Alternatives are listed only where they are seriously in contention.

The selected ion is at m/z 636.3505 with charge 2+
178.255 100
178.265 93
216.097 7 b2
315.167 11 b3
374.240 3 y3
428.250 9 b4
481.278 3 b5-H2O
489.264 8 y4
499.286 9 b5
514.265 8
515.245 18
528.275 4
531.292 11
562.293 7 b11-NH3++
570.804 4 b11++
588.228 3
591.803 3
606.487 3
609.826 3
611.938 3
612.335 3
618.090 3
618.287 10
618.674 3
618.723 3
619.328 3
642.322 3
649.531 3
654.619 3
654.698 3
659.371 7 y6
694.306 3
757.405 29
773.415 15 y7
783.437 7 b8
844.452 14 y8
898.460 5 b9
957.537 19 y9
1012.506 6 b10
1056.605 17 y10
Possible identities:
1) SQVLANGLDNKL	0.99
Modifications: none
Elemental formula: C54H94N16O19
Error: -1.3 ppm
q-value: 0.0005
Protein match: Small ribosomal subunit protein uS13 (RPS18, P62269)
Neutral mass: 1270.686 Da
Order not fixed by the main ion series: S1-Q2, G7-L8

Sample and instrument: Sample from Homo sapiens. The sample: material: brain tumor tissue; clinical group: medulloblastoma; extract: HLA class I immunoprecipitation (W6/32). Peptides analyzed as is, no protease digest. The spectra come from Orbitrap Fusion Lumos, and fragmentation was by CID.